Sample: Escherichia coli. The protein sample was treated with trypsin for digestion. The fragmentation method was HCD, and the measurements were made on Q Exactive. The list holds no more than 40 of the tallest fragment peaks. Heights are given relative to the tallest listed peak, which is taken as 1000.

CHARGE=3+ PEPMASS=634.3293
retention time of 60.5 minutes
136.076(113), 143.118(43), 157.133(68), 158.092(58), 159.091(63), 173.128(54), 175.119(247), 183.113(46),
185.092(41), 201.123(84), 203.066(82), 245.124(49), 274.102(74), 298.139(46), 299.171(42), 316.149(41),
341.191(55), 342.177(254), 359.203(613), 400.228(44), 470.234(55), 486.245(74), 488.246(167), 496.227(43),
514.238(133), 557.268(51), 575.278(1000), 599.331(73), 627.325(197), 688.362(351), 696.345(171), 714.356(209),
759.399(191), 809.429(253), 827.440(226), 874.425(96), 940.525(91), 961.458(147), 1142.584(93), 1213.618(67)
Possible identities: {"AGFTHISILSDALSEPSR": "99%"}
Modified residues: none | Molecular formula: C83H133N23O28 | Calculated mass: 1899.9690 Da | Error: -1.6 ppm | Matched intensity: 94% | Backbone bonds with an ion: 12 of 17 | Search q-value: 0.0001
Marked peaks: {"158.092": "y1-17", "173.128": "internal IS-28", "175.119": "y1", "183.113": "internal IS-18", "185.092": "internal PS", "201.123": "internal IS", "203.066": "internal SD", "245.124": "y2-17", "274.102": "internal SDA", "298.139": "internal LSD-18", "316.149": "internal LSD", "341.191": "y3-18", "342.177": "y3-17", "359.203": "y3", "470.234": "y4-18", "486.245": "a5", "488.246": "y4", "496.227": "b5-18", "514.238": "b5", "557.268": "y5-18", "575.278": "y5", "599.331": "a6", "627.325": "b6", "688.362": "y6", "696.345": "b7-18", "714.356": "b7", "759.399": "y7", "809.429": "b8-18", "827.440": "b8", "874.425": "y8", "940.525": "b9", "961.458": "y9", "1142.584": "b11", "1213.618": "b12"}